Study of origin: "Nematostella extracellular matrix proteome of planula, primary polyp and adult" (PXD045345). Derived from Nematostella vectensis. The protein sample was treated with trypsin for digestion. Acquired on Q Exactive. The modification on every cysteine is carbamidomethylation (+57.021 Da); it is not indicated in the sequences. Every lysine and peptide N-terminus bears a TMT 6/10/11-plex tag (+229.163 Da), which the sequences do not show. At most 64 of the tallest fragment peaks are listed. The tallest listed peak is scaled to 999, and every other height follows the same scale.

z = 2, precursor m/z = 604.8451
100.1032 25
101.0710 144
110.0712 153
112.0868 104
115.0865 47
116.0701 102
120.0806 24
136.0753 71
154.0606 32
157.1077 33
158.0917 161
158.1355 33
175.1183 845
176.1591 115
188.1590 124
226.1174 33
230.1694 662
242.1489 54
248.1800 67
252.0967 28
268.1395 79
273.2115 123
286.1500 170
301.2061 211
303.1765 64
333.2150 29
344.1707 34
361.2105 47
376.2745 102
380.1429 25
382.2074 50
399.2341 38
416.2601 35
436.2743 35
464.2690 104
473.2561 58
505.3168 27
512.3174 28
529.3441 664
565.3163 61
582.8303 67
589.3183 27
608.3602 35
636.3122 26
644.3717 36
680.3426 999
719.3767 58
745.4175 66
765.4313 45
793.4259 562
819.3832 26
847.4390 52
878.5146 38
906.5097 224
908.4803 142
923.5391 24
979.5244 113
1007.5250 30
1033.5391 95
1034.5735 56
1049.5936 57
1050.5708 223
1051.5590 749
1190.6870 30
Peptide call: AYTDLLQR, probability 99%
Elemental formula: C51[13C]4H90N13[15N]O16
Theoretical neutral mass: 1207.6764 Da
Mass error: -0.6 ppm
Matched intensity: 67%
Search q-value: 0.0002
Source protein: Uncharacterized protein (NEMVEDRAFT_v1g202784, A7RVK8)
Residues: 266-273
Precursor neutral mass: 1207.676 Da
Fragment matches: imm Q at 101.0710, imm R-NH3 at 112.0868, imm Y at 136.0753, y1-H2O at 157.1077, y1-NH3 at 158.0917, y1 at 175.1183, tag ion at 230.1694, int(LQ) at 242.1489, a1 at 273.2115, y2-NH3 at 286.1500, b1 at 301.2061, y2 at 303.1765, int(YTD) at 380.1429, y3-NH3 at 399.2341, y3 at 416.2601, a2 at 436.2743, b2 at 464.2690, y4-NH3 at 512.3174, y4 at 529.3441, b3 at 565.3163, y5 at 644.3717, b4 at 680.3426, y6 at 745.4175, a5 at 765.4313, b5 at 793.4259, a6 at 878.5146, b6 at 906.5097, y7 at 908.4803, b7 at 1034.5735